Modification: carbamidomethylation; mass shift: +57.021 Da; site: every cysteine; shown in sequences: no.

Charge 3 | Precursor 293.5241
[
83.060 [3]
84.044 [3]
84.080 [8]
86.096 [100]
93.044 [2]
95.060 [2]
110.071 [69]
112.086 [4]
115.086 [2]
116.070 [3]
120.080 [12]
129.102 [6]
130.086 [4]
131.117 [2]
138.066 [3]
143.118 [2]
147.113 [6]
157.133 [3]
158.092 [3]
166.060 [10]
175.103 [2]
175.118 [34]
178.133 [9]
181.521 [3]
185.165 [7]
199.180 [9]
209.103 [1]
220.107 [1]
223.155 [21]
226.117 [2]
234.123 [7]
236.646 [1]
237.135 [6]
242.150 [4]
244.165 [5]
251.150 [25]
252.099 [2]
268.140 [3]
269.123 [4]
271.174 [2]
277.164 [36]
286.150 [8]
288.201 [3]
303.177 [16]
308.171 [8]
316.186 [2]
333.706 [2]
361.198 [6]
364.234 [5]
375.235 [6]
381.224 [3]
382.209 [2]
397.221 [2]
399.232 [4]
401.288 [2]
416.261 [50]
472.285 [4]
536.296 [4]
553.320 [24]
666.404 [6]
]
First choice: VILHLQR
Confidence in the match: 99%
Also possible: nothing close
Modifications: none
Formula: C40H71N13O9
Precursor error: +0.8 ppm
Intensity explained: 72%
Cleavages seen: 5 of 6
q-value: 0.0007
Protein: Dense granule protein GRA9 (GRA9, A0A125YVM0)
Protein's organism: Toxoplasma gondii
Neutral mass: 877.550 Da
Order not fixed by the main ion series: V1-I2
Assigned peaks: 84.044 [Q-NH3 immonium] | 86.096 [L/I immonium] | 110.071 [H immonium] | 112.086 [R-NH3 immonium] | 158.092 [y1-NH3] | 175.118 [y1] | 185.165 [a2] | 223.155 [LH-CO internal] | 242.150 [LQ internal] | 251.150 [LH internal] | 277.164 [y4 2+] | 286.150 [y2-NH3] | 303.177 [y2] | 333.706 [y5 2+] | 364.234 [ILH internal] | 399.232 [y3-NH3] | 416.261 [y3] | 536.296 [y4-NH3] | 553.320 [y4] | 666.404 [y5]

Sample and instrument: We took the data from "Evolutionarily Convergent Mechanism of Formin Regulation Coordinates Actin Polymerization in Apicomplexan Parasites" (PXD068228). Sample organism: Toxoplasma gondii ME49. Proteins were subjected to digestion with trypsin. Spectrometer: Orbitrap Eclipse.